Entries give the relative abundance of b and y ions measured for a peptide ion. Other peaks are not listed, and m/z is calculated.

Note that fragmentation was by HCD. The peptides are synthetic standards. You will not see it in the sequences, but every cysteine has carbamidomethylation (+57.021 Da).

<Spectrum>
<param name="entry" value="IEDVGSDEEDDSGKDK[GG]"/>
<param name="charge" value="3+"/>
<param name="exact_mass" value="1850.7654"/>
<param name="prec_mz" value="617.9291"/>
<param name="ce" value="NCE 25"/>
<productMz>243.134 261.156 358.161 439.696 457.229 504.217 514.251 561.299 601.283 648.331 698.279 716.310 747.813 763.358 796.316 805.327 845.352 869.848 878.385 1007.428 1251.497 1395.551</productMz>
<RelativeIntensity>57 31 41 20 15 7 10 21 8 69 79 21 37 16 31 100 29 50 74 25 9 11</RelativeIntensity>
<ann>"b2" "y1" "b3" "y7++" "b4" "y8++" "b5" "y4" "b6" "y5" "y12++" "b7" "y13++" "y6" "b15++" "y14++" "b8" "y15++" "y7" "y8" "y10" "y12"</ann>
</Spectrum>

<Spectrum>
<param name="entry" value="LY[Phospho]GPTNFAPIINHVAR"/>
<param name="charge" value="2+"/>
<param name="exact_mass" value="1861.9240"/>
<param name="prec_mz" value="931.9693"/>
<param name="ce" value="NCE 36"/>
<productMz>175.119 246.156 345.224 357.121 414.142 460.277 482.283 596.326 612.243 709.410 822.494 919.547 990.584 1137.653 1251.696 1352.743 1449.796 1506.818</productMz>
<RelativeIntensity>6 4 4 11 9 2 6 13 2 10 3 100 47 20 12 5 3 2</RelativeIntensity>
<ann>"y1" "y2" "y3" "b2" "b3" "y8++" "y4" "y5" "b5" "y6" "y7" "y8" "y9" "y10" "y11" "y12" "y13" "y14"</ann>
</Spectrum>

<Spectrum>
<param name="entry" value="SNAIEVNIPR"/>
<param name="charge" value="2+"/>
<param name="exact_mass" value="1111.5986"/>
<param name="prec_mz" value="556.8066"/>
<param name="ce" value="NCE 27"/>
<productMz>175.119 202.082 272.172 273.119 385.256 386.203 420.751 456.269 499.299 515.246 598.367 614.314 727.410 840.494 911.531</productMz>
<RelativeIntensity>2 52 28 76 5 10 2 2 20 5 32 2 100 39 27</RelativeIntensity>
<ann>"y1" "b2" "y2" "b3" "y3" "b4" "y7++" "y8++" "y4" "b5" "y5" "b6" "y6" "y7" "y8"</ann>
</Spectrum>

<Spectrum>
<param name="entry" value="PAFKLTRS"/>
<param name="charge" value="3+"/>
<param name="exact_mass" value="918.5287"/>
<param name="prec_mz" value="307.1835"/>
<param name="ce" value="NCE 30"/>
<productMz>169.097 222.634 262.151 302.692 316.166 363.199 376.227 411.745 476.283 604.378 751.446</productMz>
<RelativeIntensity>42 3 8 20 10 86 7 6 100 52 4</RelativeIntensity>
<ann>"b2" "b4++" "y2" "y5++" "b3" "y3" "y6++" "y7++" "y4" "y5" "y6"</ann>
</Spectrum>

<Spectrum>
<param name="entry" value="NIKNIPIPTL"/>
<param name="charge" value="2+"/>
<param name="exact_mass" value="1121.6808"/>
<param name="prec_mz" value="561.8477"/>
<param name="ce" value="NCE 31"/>
<productMz>228.134 233.150 330.202 340.708 356.229 470.272 540.339 583.356 680.409 793.493 895.561</productMz>
<RelativeIntensity>7 15 100 7 6 8 4 30 10 42 7</RelativeIntensity>
<ann>"b2" "y2" "y3" "b6++" "b3" "b4" "y5" "b5" "b6" "b7" "y8"</ann>
</Spectrum>

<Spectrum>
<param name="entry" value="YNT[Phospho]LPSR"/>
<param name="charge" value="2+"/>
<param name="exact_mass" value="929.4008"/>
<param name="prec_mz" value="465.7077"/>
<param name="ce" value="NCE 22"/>
<productMz>175.119 262.151 278.114 359.204 384.176 459.128 472.288 572.212 653.302 767.345</productMz>
<RelativeIntensity>4 4 44 100 8 21 30 4 15 18</RelativeIntensity>
<ann>"y1" "y2" "b2" "y3" "y6++" "b3" "y4" "b4" "y5" "y6"</ann>
</Spectrum>

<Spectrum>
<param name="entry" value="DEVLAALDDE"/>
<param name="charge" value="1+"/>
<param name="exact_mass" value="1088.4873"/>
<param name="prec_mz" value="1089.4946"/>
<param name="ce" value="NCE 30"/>
<productMz>148.060 245.077 263.087 344.145 378.114 457.229 491.198 528.266 599.304 633.273</productMz>
<RelativeIntensity>5 48 13 100 11 36 6 48 38 6</RelativeIntensity>
<ann>"y1" "b2" "y2" "b3" "y3" "b4" "y4" "b5" "b6" "y6"</ann>
</Spectrum>

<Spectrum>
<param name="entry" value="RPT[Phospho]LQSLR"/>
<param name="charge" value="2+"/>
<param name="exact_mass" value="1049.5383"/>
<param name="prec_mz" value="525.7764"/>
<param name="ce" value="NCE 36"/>
<productMz>175.119 254.161 288.203 375.235 503.294 616.378 676.318</productMz>
<RelativeIntensity>77 100 7 9 18 77 3</RelativeIntensity>
<ann>"y1" "b2" "y2" "y3" "y4" "y5" "b5"</ann>
</Spectrum>

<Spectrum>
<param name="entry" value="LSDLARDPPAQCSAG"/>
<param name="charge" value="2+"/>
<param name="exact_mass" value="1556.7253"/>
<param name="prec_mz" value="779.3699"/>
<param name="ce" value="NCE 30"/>
<productMz>147.076 201.123 234.108 316.150 394.139 434.730 483.256 518.775 522.198 582.804 656.373 662.819 690.288 706.335 741.854 771.400 787.340 868.452 1036.542 1058.468 1129.505 1164.601 1324.631</productMz>
<RelativeIntensity>6 11 10 25 28 6 6 9 8 27 26 12 11 6 6 100 39 19 56 12 9 65 5</RelativeIntensity>
<ann>"y2" "b2" "y3" "b3" "y4" "b8++" "b9++" "b10++" "y5" "b11++" "b6" "b12++" "y7" "b13++" "b14++" "b7" "y8" "b8" "b10" "y10" "y11" "b11" "b12"</ann>
</Spectrum>

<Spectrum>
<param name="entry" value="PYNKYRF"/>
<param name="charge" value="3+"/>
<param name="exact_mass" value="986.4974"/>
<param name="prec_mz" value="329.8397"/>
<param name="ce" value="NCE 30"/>
<productMz>166.086 261.123 322.187 364.198 375.166 445.730 485.251 613.346 727.389</productMz>
<RelativeIntensity>6 20 45 25 11 19 100 62 45</RelativeIntensity>
<ann>"y1" "b2" "y2" "y5++" "b3" "y6++" "y3" "y4" "y5"</ann>
</Spectrum>

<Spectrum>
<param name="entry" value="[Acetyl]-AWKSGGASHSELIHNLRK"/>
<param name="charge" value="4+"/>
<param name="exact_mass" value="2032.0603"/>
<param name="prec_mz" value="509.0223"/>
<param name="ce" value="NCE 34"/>
<productMz>147.113 300.134 303.214 334.204 390.746 416.239 416.298 445.249 447.288 462.720 468.928 487.936 501.916 506.236 506.943 530.341 535.953 555.325 570.757 578.652 623.854 627.299 629.304 640.678 667.400 731.400 759.910 780.484 803.426 893.568 1109.643</productMz>
<RelativeIntensity>23 10 8 57 13 20 21 30 13 16 12 14 8 10 23 85 99 60 46 37 37 34 9 10 100 10 16 20 41 10 13</RelativeIntensity>
<ann>"y1" "b2" "y2" "y5++" "y6++" "y10+++" "y3" "y11+++" "y7++" "b9++" "y12+++" "y13+++" "b14+++" "b10++" "y14+++" "y4" "y15+++" "y9++" "b11++" "y16+++" "y10++" "b12++" "b6" "y17+++" "y5" "y13++" "y14++" "y6" "y15++" "y7" "y9"</ann>
</Spectrum>

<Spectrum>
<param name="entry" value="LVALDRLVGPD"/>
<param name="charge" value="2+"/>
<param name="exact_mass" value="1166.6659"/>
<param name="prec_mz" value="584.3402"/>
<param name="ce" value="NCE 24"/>
<productMz>134.045 213.160 231.098 284.197 288.119 387.187 397.281 442.745 478.264 500.271 512.308 527.798 656.373 668.409 771.400 781.493 880.561 884.484 937.583 955.521 1054.589</productMz>
<RelativeIntensity>1 57 29 22 75 8 4 1 10 1 1 4 5 6 22 9 57 20 17 100 4</RelativeIntensity>
<ann>"y1" "b2" "y2" "b3" "y3" "y4" "b4" "y8++" "y9++" "y5" "b5" "y10++" "y6" "b6" "y7" "b7" "b8" "y8" "b9" "y9" "y10"</ann>
</Spectrum>